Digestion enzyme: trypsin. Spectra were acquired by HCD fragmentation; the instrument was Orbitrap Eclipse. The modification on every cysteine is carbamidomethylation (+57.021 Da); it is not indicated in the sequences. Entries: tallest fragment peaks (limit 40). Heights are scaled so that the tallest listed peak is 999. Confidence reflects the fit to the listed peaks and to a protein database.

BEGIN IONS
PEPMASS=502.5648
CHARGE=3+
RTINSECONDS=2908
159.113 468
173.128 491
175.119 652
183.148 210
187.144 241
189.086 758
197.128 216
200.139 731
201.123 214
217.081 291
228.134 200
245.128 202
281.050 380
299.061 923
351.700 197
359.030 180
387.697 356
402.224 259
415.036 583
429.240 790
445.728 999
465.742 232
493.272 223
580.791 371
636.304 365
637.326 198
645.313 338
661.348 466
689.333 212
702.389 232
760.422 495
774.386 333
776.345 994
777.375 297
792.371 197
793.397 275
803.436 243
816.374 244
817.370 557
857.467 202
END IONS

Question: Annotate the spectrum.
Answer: 175.119 (y1+ +R); 637.326 (y5+); 774.386 (y6+ +H); 387.697 (y6++); 465.742 (y8++ +GV); 580.791 (y10++ +TE); 645.313 (y11++ +E); 217.081 (b2+ +SE); 636.304 (y11-H2O++); 189.086 (a2+)

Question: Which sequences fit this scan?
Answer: SEETEGVHEVFSR
Estimated confidence: firm